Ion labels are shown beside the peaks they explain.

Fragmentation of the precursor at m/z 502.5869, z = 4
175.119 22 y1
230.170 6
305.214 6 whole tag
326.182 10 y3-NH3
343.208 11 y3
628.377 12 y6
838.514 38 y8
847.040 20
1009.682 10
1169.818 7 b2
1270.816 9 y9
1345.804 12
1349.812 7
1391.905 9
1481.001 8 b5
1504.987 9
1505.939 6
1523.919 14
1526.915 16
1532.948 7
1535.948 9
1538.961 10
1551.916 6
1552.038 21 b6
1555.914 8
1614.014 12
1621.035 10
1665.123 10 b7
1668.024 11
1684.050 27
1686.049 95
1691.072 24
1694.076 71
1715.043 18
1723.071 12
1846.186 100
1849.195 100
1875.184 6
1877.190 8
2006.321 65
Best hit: [+304.2071]-K[+304.2071]K[+304.2071]PITAIPAR
Confidence: 0.99
Alternative assignments: n/a
PTMs: a TMTpro tag on the N-terminus, a TMTpro tag on K1 and a TMTpro tag on K2
Calculated monoisotopic mass: 2006.3186 Da
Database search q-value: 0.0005
From protein: Ras-specific guanine nucleotide-releasing factor 1 (Rasgrf1, P28818)
Measured neutral mass: 2006.318 Da
Order not fixed by the main ion series: P3-I4, P8-A9

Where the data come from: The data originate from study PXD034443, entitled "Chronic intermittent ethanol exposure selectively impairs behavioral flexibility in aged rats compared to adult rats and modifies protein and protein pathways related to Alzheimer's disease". Organism: Rattus norvegicus. The digestion used trypsin. Data acquired on Q Exactive HF.